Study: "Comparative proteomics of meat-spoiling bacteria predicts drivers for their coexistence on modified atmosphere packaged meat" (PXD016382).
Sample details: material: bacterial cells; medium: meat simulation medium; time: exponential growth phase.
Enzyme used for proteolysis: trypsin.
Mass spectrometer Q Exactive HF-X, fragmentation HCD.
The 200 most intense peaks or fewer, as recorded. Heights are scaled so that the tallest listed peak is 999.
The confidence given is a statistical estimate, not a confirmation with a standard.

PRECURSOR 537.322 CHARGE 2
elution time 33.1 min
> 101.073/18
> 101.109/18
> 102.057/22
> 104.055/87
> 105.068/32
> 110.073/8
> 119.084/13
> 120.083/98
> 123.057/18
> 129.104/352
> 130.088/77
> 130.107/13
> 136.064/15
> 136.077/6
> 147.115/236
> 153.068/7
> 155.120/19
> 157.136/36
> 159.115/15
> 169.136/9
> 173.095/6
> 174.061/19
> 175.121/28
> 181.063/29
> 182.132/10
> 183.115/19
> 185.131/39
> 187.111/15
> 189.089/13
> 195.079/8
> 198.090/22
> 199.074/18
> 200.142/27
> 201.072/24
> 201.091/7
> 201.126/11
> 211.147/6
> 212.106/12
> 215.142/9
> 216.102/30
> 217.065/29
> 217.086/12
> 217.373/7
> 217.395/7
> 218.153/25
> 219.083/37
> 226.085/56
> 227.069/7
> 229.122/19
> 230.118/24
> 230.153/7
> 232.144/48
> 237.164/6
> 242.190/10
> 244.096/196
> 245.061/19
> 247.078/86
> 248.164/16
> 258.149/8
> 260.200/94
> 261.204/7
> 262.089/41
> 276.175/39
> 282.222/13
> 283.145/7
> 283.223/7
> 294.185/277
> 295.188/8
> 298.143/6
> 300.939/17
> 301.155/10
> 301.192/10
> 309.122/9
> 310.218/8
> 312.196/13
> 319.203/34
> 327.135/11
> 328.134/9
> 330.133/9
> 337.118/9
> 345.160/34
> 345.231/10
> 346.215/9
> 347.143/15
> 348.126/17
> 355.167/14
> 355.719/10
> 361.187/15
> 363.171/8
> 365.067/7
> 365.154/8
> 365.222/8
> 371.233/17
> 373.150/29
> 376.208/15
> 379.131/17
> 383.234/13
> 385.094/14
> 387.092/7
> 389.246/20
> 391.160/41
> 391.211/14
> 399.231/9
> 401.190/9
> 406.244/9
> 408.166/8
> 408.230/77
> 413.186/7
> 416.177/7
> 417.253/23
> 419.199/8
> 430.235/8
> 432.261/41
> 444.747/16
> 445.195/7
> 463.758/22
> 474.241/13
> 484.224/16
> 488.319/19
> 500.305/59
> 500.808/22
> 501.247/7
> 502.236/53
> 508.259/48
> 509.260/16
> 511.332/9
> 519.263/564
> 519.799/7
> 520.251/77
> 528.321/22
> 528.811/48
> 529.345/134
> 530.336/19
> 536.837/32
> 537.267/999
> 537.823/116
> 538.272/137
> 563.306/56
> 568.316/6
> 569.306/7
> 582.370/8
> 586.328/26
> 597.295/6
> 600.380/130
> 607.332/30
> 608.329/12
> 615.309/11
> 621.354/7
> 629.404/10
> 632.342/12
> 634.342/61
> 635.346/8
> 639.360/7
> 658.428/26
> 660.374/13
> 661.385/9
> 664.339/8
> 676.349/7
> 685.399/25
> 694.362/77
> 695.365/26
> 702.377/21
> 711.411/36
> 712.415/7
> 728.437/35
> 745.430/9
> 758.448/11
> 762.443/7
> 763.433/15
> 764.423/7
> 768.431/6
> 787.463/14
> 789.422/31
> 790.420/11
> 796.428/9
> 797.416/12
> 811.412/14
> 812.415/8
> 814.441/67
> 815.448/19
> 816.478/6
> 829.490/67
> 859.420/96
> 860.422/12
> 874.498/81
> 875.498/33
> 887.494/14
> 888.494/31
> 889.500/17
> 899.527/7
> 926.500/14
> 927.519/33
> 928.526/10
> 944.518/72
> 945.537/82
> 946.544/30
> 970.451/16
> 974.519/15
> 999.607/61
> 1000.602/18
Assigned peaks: 101.109 = a1 | 102.057 = E immonium | 129.104 = y1-18 | 130.088 = y1-17 | 130.107 = y1-18 isotope | 147.115 = y1 | 182.132 = b2-18 | 183.115 = b2-17 | 200.142 = b2 | 242.190 = y2-18 | 260.200 = y2 | 261.204 = y2 isotope | 371.233 = y3-18 | 389.246 = y3 | 488.319 = y4 | 528.321 = precursor-18^2+ | 528.811 = precursor-17^2+ | 568.316 = b6-18 | 569.306 = b6-17 | 586.328 = b6 | 658.428 = y6 | 685.399 = b7 | 787.463 = y7 | 796.428 = b8-18 | 797.416 = b8-17 | 814.441 = b8 | 815.448 = b8 isotope | 874.498 = y8 | 875.498 = y8 isotope | 899.527 = a9 | 927.519 = b9 | 928.526 = b9 isotope | 945.537 = y9 | 946.544 = y9 isotope
Suggested sequence: KASEGIVEIK, probability 99%
Mods: none; Chemical formula: C47H84N12O16; Monoisotopic mass: 1072.6128 Da; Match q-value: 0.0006; Neutral mass: 1072.629 Da
Likely co-fragmented peptide: MDTQAPLTAK/2 at m/z 538.28, with 218.153 = y2 | 247.078 = b2 | 319.203 = y3 | 348.126 = b3 | 529.345 = y5 | 600.380 = y6 | 728.437 = y7 | 829.490 = y8 | 944.518 = y9